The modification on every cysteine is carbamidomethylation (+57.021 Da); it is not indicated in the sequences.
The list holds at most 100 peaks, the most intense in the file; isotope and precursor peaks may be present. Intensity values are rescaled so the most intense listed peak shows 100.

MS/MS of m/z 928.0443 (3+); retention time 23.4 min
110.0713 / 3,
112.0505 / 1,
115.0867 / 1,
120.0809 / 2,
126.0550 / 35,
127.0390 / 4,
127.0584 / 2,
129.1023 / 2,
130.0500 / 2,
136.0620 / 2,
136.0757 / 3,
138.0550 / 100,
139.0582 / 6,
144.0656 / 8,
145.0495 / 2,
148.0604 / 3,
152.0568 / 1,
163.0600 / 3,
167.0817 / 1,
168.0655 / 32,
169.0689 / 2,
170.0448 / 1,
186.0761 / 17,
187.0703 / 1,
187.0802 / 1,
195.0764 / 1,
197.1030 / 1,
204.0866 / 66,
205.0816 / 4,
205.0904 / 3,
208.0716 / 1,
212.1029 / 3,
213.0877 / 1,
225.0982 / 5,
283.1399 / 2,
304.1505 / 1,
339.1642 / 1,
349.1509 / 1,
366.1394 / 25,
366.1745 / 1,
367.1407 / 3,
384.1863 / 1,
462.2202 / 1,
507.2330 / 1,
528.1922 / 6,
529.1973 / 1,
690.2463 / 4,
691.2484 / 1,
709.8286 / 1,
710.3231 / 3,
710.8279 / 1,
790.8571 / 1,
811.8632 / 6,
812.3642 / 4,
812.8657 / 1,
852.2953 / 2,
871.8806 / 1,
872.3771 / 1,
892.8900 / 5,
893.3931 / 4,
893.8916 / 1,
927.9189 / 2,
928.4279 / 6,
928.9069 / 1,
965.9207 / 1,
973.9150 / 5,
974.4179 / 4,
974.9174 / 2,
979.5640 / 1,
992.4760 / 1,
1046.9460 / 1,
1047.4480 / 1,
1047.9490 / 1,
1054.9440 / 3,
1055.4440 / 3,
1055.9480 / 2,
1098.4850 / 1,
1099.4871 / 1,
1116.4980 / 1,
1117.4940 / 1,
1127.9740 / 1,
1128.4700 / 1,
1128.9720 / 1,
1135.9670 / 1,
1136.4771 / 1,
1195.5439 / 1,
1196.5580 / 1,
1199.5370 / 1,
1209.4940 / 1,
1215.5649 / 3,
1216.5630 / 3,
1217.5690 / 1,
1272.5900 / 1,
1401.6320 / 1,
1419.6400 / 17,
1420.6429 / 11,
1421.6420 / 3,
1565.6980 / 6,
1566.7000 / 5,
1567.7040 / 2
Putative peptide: SHPN(HexNAc3Hex5Fuc1)ATFSAVGE (prob. 90%)
Calculated monoisotopic mass: 2781.1122 Da
Bond coverage: 4 of 11
Observed mass: 2781.111 Da
Residues the ladder does not order: S1-H2, P3-A9
Assigned peaks:
138.0550,ox HexNAc fragment
204.0866,ox HexNAc
168.0655,ox HexNAc-2H2O
366.1394,ox HexHexNAc
1419.6400,Y1
186.0761,ox HexNAc-H2O
1420.6429,Y1 M+1
144.0656,ox HexNAc fragment
1565.6980,Y1+Fuc
139.0582,ox HexNAc fragment M+1
811.8632,Y2 2+
528.1922,ox Hex2HexNAc
973.9150,Y4 2+
225.0982,b2
892.8900,Y3 2+
1566.7000,Y1+Fuc M+1
812.3642,Y2 2+ M+1
974.4179,Y4 2+ M+1
893.3931,Y3 2+ M+1
205.0816,y2
1421.6420,Y1 M+2
205.0904,ox HexNAc M+1
110.0713,H immonium
1054.9440,Y5 2+
212.1029,int PN
148.0604,y1
1055.4440,Y5 2+ M+1
367.1407,ox HexHexNAc M+1
130.0500,y1-H2O
283.1399,int PNA
169.0689,ox HexNAc-2H2O M+1
120.0809,F immonium
974.9174,Y4 2+ M+2
1567.7040,Y1+Fuc M+2
1055.9480,Y5 2+ M+2
893.8916,Y3 2+ M+2
812.8657,Y2 2+ M+2
304.1505,y3
529.1973,ox Hex2HexNAc M+1
187.0703,y2-H2O
187.0802,ox HexNAc-H2O M+1
384.1863,int PNAT

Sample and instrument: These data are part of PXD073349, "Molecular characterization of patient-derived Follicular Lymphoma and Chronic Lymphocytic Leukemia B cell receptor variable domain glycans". This sample is of Homo sapiens origin. Recorded for this sample: material: B cell receptor immunoglobulin (gel band); isotype: IgM. Digestion enzyme: Glu-C. The mass spectrometer was Orbitrap Exploris 480.